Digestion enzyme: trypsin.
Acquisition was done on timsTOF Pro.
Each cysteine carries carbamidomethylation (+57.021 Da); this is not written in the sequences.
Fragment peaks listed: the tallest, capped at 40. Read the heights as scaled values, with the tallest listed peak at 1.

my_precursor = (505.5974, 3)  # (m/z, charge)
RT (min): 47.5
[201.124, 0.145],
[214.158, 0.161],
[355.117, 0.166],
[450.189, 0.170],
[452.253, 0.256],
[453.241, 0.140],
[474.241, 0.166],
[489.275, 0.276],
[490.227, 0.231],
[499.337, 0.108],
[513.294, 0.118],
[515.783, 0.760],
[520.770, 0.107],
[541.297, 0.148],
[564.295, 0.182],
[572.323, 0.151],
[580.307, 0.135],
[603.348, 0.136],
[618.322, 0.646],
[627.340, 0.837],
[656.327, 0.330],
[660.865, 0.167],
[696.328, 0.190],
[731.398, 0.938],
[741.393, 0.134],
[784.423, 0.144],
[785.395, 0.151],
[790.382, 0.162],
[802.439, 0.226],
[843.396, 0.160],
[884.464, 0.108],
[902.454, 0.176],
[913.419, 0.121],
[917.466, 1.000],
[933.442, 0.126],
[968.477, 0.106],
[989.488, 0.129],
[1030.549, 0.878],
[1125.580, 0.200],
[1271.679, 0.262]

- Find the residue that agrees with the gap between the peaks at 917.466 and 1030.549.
  Gap 113.083: leucine or isoleucine (L/I), residue mass 113.084.

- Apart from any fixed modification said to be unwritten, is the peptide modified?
  No reportable modification.

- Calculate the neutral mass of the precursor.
  The expression (m/z − 1.00728) × 3 evaluates to 1513.770 Da.

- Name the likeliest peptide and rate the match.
  DQQIIDAIEGERK [near certain]

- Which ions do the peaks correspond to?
  - 489.275: y4
- 618.322: y5
- 731.398: y6
- 802.439: y7
- 917.466: y8
- 1030.549: y9
- 515.783: y9^2
- 572.323: y10^2
- 1271.679: y11
- 784.423: y7-H2O
- 627.340: y11-H2O^2
- 580.307: b5-H2O
- 696.328: b6-NH3